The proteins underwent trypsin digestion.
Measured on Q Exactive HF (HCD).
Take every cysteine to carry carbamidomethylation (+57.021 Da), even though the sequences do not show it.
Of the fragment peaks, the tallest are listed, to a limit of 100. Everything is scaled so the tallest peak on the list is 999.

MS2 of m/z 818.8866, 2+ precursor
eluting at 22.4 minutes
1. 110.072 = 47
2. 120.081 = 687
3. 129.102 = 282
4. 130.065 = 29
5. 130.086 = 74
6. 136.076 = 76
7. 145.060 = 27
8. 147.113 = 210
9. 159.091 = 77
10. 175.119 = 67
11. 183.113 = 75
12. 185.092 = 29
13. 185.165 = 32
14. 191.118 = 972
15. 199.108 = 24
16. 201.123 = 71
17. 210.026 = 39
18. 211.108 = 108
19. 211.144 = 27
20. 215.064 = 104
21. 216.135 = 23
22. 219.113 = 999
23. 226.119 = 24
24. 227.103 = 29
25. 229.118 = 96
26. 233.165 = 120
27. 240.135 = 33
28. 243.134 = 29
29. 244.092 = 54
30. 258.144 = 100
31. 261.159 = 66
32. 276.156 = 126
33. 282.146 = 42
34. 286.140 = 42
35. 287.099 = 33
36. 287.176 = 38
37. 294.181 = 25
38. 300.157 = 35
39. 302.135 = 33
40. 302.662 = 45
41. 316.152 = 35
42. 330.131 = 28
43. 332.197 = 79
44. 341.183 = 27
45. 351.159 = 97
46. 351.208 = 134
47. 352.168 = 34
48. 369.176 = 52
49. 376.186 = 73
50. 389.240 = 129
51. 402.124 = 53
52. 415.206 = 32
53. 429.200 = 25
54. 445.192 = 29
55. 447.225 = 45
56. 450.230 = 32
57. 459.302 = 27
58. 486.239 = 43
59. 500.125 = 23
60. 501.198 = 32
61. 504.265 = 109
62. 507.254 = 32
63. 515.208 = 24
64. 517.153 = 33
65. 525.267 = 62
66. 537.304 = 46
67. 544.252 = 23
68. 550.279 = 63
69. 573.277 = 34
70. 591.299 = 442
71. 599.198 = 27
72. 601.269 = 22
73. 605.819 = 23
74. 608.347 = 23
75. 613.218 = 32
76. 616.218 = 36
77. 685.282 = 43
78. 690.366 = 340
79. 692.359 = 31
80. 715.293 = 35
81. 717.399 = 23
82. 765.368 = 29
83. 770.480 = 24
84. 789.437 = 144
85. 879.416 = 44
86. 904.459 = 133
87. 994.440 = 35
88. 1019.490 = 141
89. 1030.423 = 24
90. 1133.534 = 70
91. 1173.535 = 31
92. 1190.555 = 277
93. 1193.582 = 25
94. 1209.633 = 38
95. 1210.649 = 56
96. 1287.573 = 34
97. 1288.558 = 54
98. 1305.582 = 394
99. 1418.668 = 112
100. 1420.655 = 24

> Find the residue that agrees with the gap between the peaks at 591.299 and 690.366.
The gap equals 99.067 and corresponds to valine (V), which has a residue mass of 99.068.

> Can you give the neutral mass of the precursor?
A neutral mass of 1635.759 Da follows from (m/z − 1.00728) × 2.

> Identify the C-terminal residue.
That is lysine (K).

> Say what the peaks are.
120.081 imm F, 129.102 y1-H2O, 130.086 y1-NH3, 147.113 y1, 191.118 a2, 201.123 internal LD-CO, 219.113 b2, 229.118 internal LD, 233.165 internal FL-CO, 243.134 internal IE, 258.144 y2-H2O, 261.159 internal FL, 276.156 y2, 286.140 internal LDG, 287.099 internal DGN, 302.135 internal VSD, 316.152 internal SDI, 330.131 internal DDV, 332.197 b3, 376.186 internal FLD, 389.240 y3, 402.124 internal DGND, 429.200 internal DDVV, 445.192 internal SDIE, 447.225 b4, 486.239 b5-H2O, 504.265 y4, 591.299 y5, 690.366 y6, 789.437 y7, 904.459 y8, 1019.490 y9, 1133.534 y10, 1173.535 y11-NH3, 1190.555 y11, 1287.573 y12-H2O, 1288.558 y12-NH3, 1305.582 y12, 1418.668 y13

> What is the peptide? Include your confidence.
* AFLDGNDDVVSDIEK, probability 0.99

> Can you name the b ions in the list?
b2, b3 and b4.